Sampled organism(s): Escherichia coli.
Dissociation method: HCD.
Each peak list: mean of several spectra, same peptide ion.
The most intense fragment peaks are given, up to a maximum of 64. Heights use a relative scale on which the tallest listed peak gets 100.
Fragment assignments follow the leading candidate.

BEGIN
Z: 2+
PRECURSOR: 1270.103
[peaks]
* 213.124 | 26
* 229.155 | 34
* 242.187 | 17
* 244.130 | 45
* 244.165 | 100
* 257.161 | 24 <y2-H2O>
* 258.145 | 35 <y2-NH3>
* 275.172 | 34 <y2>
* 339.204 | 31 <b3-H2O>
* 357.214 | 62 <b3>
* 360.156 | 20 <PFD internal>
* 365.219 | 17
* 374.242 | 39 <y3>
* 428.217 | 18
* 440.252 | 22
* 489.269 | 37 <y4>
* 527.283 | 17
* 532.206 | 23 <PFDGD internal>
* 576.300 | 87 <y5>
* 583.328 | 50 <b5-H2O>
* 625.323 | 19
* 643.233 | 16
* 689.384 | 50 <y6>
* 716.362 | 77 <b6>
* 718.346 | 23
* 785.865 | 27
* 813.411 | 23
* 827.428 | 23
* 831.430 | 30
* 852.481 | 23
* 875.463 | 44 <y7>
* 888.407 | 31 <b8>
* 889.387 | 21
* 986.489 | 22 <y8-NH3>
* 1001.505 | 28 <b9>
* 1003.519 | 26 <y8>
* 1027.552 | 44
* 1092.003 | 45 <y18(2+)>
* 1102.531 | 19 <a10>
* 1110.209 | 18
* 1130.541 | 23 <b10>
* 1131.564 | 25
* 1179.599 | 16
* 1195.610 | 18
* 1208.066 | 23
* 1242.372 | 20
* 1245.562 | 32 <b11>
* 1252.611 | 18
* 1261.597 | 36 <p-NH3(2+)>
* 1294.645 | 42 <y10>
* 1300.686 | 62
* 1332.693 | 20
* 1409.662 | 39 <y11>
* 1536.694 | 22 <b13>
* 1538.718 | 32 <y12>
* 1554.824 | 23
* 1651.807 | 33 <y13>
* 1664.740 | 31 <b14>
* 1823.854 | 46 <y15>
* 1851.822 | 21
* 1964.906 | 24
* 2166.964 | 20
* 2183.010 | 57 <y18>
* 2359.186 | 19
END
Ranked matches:
  KVEPFDGDLEDYQQWLSDVQK [secure]
Molecular formula: C114H167N27O39 | Monoisotopic mass: 2538.1914 Da | Matched intensity: 57% | Cleavages seen: 13 of 20 | Protein: Probable ATP-binding protein YheS (yheS, P63389) | Order not shown by the fragments: K1-E3, P4-D6, G7-D8, Y12-Q13, Q20-K21